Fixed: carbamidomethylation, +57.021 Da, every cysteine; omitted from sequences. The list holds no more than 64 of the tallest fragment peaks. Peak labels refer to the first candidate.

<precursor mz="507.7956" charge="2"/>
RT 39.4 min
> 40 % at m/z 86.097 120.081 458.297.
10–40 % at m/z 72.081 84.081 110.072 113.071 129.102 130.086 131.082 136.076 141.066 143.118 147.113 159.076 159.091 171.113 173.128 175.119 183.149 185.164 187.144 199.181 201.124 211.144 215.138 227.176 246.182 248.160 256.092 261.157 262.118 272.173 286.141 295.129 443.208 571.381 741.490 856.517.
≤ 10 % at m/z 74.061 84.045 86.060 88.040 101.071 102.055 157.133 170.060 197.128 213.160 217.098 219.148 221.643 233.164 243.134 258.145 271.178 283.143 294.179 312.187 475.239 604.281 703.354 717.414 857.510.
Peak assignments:
* 86.097 = imm L/I
* 458.297 = y4
* 131.082 = a2
* 159.076 = b2
* 571.381 = y5
* 129.102 = y1-H2O
* 147.113 = y1
* 856.517 = y8
* 141.066 = b2-H2O
* 248.160 = y2
* 84.081 = imm K-NH3
* 256.092 = b3-H2O
* 741.490 = y7
* 286.141 = internal DGL
* 130.086 = y1-NH3
* 74.061 = imm T
* 88.040 = imm D
Likeliest peptide: GTDGLLPLTK (confidence 99%)
Modified residues: none; Molecular formula: C45H79N11O15; Theoretical neutral mass: 1013.5757 Da; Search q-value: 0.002; Protein match: Glucose-methanol-choline oxidoreductase N-terminal domain-containing protein (PSYICH_LOCUS8905, A0A9P0CX51); Location: 194-203; Taxon: Psylliodes chrysocephalus; Peptide ends: one end was not made by the enzyme; Order not fixed by the main ion series: G1-T2, G4-L5, P7-L8

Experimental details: Organism(s): Psylliodes chrysocephalus. Recorded for this sample: material: whole body, adult females (pool of 4). Enzyme: trypsin. Run on Q Exactive, fragmented with HCD.